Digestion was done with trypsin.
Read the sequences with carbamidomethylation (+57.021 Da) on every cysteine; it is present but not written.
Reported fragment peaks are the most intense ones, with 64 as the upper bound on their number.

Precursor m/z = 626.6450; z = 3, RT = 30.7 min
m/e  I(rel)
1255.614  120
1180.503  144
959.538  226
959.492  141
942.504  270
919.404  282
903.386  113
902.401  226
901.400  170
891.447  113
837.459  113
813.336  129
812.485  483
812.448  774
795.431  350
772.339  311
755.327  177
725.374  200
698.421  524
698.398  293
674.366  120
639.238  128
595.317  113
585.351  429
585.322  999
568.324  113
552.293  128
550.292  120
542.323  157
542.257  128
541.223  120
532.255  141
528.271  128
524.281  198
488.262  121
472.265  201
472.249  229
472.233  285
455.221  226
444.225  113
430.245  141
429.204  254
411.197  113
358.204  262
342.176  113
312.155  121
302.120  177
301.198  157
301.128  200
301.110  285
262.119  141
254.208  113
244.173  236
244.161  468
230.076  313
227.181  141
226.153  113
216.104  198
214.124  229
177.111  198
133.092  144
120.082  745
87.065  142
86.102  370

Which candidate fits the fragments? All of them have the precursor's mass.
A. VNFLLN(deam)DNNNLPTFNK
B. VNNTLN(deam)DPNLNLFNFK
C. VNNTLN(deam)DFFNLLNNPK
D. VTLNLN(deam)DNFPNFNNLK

Choice C (VNNTLN(deam)DFFNLLNNPK). Ion types: b and y; matched: 0 for A, 3 for B, 11 for C and 0 for D.

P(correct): 0.95
Ions assigned:
y5+	585.322
y7+	812.448
immonium F	120.082
y6+	698.421
y2+	244.161
y7-NH3+	795.431
b7+	772.339
b8+	919.404
y8-NH3+	942.504
y3+	358.204
b4+	429.204
y4+	472.249
y4-NH3+	455.221
b8-NH3+	902.401
y8+	959.538
y12++	725.374
b5-H2O+	524.281
b7-NH3+	755.327
b8-H2O+	901.400
b10+	1180.503
y2-H2O+	226.153
internal LNN	342.176
b4-H2O+	411.197